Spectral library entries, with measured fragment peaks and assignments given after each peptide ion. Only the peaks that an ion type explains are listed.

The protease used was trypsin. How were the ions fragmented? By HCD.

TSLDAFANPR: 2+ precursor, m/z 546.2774
(990.505,0.069) [y9+], (903.468,0.341) [y8+]
(790.383,1.000) [y7+], (675.357,0.760) [y6+]
(604.318,0.506) [y5+], (457.251,0.409) [y4+]
(417.197,0.029) [b4+], (387.186,0.025) [y7-NH3++]
(386.213,0.103) [y3+], (369.187,0.070) [y3-NH3+]
(334.139,0.024) [int DAF], (316.151,0.099) [int SLD]
(300.155,0.033) [int LDA], (284.159,0.122) [b3-H2O+]
(272.171,0.167) [y2+], (255.145,0.183) [y2-NH3+]
(229.117,0.103) [int LD], (201.123,0.111) [int SL]
(189.087,0.274) [b2+], (187.071,0.024) [int DA]
(175.119,0.068) [y1+], (173.129,0.137) [int SL-CO]
(171.076,0.096) [b2-H2O+], (161.092,0.296) [a2+]
Probability correct: 99%